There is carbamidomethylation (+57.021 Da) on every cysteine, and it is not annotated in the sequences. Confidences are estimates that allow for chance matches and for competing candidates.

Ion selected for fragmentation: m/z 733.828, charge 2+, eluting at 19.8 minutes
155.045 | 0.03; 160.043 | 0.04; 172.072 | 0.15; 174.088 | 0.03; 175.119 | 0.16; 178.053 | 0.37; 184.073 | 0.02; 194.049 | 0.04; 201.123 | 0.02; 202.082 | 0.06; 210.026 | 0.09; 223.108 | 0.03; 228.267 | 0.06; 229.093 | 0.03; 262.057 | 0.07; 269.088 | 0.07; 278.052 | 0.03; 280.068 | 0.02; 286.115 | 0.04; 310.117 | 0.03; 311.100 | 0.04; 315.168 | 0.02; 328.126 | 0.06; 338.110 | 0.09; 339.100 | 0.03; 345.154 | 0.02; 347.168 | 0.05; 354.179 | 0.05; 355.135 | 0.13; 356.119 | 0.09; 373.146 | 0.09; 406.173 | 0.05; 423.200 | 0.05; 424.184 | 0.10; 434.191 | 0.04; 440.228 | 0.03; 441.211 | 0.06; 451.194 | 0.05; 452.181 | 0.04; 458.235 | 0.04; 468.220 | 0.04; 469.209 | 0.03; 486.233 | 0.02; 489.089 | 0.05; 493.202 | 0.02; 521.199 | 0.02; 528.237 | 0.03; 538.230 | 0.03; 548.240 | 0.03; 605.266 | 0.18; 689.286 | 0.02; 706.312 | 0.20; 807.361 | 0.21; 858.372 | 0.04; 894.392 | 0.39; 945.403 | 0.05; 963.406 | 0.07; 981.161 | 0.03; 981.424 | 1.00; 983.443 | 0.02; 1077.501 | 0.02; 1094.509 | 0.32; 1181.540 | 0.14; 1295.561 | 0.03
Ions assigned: 175.119 (y1 +R), 347.168 (y3 +GD), 548.240 (y5 +NS), 605.266 (y6 +G), 706.312 (y7 +T), 807.361 (y8 +T), 894.392 (y9 +S), 981.424 (y10 +S), 1094.509 (y11 +L), 1181.540 (y12 +S), 172.072 (b2 +GN), 286.115 (b3 +N), 373.146 (b4 +S), 486.233 (b5 +L), 689.286 (y7-NH3), 963.406 (y10-H2O), 155.045 (b2-NH3), 269.088 (b3-NH3), 355.135 (b4-H2O), 356.119 (b4-NH3), 468.220 (b5-H2O), 469.209 (b5-NH3), 345.154 (a4), 458.235 (a5), 174.088 (NS-CO internal), 184.073 (NS-H2O internal), 201.123 (SL internal), 202.082 (NS internal), 229.093 (NN internal), 315.168 (NSL internal)
Match: GNNSLSSTTGNSGDR
Match probability: 99%
Elemental formula: C54H91N21O27 | Calculated monoisotopic mass: 1465.6393 Da | Backbone bonds with an ion: 11 of 14 | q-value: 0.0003 | Order not shown by the fragments: G1-N2, N11-S12, G13-D14

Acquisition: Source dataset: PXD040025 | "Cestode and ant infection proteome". The sample under study is from Temnothorax nylanderi. Proteins were cut into peptides with trypsin. MS/MS on Q Exactive HF, fragmentation by HCD.